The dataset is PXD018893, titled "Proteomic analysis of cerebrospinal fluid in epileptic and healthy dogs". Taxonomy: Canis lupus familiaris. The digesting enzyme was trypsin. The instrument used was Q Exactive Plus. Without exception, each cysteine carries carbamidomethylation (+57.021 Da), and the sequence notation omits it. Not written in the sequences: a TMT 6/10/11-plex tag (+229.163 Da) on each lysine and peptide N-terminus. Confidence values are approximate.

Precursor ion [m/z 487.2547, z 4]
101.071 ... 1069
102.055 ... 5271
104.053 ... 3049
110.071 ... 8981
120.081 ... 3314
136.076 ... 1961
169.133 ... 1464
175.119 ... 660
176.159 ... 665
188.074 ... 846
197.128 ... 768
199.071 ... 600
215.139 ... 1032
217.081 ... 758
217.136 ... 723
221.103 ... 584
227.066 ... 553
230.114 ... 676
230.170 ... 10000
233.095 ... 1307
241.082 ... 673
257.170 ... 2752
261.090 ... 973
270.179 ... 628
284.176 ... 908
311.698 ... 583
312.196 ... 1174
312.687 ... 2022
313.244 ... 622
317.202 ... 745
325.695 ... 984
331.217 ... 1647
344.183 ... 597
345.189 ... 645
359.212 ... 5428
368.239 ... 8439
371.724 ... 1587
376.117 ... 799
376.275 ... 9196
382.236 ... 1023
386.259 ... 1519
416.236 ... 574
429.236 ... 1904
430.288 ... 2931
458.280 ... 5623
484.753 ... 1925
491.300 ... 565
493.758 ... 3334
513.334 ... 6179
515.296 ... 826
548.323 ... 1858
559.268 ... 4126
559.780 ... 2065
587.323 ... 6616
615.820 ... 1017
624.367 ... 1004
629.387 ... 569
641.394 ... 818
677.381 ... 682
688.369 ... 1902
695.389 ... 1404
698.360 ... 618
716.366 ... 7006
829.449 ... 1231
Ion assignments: 376.28 is y1+, 513.33 is y2+, 257.17 is y2++, 641.39 is y3+, 371.72 is y4++, 429.24 is y5++, 493.76 is y6++, 615.82 is y8++, 359.21 is b1+, 458.28 is b2+, 587.32 is b3+, 716.37 is b4+, 829.45 is b5+, 624.37 is y3-NH3+, 312.69 is y3-NH3++, 484.75 is y6-H2O++, 698.36 is b4-H2O+, 331.22 is a1+, 430.29 is a2+, 688.37 is a4+, 199.07 is DT-H2O internal, 217.08 is DT internal, 230.11 is TQ internal, 233.10 is ME-CO internal, 261.09 is ME internal, 376.12 is MED internal, 101.07 is immonium Q, 102.06 is immonium E, 104.05 is immonium M, 110.07 is immonium H, 230.17 is whole tag
Rank 1: EVEELMEDTQHK
Confidence in the match: secure
PTMs: only the fixed ones
Molecular formula: C77[13C]8H138N18[15N]2O29S
Calculated mass: 1944.9868 Da
Mass error: +1.5 ppm
Backbone bonds with an ion: 11 of 11
Measured neutral mass: 1944.990 Da